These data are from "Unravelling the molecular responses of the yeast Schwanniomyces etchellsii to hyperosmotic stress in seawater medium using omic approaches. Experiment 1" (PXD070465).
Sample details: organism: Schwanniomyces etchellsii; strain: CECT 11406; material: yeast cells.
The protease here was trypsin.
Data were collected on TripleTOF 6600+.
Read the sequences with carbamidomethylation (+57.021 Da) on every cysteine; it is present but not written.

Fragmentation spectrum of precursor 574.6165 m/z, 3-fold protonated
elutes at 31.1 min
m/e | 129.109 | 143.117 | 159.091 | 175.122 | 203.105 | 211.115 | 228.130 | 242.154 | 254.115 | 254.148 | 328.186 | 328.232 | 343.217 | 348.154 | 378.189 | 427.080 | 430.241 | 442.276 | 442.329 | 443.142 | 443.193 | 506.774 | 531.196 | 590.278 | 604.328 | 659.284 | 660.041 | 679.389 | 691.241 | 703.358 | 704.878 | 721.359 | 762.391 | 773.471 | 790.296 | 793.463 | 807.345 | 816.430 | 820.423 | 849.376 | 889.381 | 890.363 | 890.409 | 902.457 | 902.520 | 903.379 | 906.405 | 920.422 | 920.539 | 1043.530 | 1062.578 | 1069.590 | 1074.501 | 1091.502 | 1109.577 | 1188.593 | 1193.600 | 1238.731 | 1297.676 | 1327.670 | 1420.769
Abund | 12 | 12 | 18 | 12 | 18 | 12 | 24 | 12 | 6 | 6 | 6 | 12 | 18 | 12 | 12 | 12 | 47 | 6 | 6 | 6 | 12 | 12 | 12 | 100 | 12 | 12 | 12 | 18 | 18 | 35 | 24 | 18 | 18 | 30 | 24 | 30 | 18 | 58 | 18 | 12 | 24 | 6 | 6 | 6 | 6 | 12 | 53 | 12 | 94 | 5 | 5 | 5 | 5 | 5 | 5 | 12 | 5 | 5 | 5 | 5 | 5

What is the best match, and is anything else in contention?
1. AVDNEMFVILCSPAR [very high]

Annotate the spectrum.
590.278 [y5], 816.430 [y7], 906.405 [b8], 430.241 [y4], 703.358 [y6], 889.381 [b8-NH3], 790.296 [b7-NH3], 807.345 [b7], 143.117 [a2], 175.122 [y1], 378.189 [int. MFV], 1062.578 [y9], 1193.600 [y10]